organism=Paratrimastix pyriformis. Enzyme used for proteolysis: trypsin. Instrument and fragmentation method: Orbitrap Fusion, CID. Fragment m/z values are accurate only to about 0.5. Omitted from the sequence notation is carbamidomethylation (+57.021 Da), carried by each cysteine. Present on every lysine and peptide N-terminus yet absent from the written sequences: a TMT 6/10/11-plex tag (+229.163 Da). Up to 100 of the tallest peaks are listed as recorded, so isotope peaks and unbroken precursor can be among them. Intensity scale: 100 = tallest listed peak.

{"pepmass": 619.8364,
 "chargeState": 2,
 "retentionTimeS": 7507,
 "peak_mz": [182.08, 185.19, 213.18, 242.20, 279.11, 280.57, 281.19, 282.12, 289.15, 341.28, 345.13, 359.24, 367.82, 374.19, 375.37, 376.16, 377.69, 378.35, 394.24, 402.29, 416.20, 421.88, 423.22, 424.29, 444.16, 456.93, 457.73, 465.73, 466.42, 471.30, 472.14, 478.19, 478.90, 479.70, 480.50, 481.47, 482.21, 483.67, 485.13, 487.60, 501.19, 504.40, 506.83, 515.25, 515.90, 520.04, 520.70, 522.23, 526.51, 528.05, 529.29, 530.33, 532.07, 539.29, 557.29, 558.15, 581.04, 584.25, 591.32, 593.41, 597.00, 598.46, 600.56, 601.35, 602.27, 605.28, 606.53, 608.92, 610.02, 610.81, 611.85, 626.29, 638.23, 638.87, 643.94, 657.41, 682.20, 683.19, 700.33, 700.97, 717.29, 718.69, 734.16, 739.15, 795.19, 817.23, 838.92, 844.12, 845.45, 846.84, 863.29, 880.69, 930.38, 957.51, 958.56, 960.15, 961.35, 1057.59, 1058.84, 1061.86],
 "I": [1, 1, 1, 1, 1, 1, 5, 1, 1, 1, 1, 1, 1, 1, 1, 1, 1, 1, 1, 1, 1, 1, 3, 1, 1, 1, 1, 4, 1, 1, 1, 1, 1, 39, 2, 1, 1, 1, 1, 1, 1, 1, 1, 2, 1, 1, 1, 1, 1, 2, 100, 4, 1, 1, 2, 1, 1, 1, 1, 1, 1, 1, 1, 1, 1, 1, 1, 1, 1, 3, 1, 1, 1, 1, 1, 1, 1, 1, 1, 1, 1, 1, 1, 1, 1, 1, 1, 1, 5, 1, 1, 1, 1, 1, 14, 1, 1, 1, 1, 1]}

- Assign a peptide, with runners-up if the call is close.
  DVICQIVY (0.99)

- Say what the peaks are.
  * 281.19 = y2+
* 557.29 = b3+
* 845.45 = b5+
* 958.56 = b6+
* 529.29 = a3+
* 610.81 = precursor-H2O++
* 558.15 = b3+ isotope

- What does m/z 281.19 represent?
  The peak at m/z 281.19 is assigned to y2+, which represents the last 2 residues (VY), charge 1+.

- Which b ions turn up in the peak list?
  b3, b5 and b6.

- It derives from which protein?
  60S ribosomal protein L5 (PAPYR_5505, A0ABQ8UHN3), residues 219 to 226.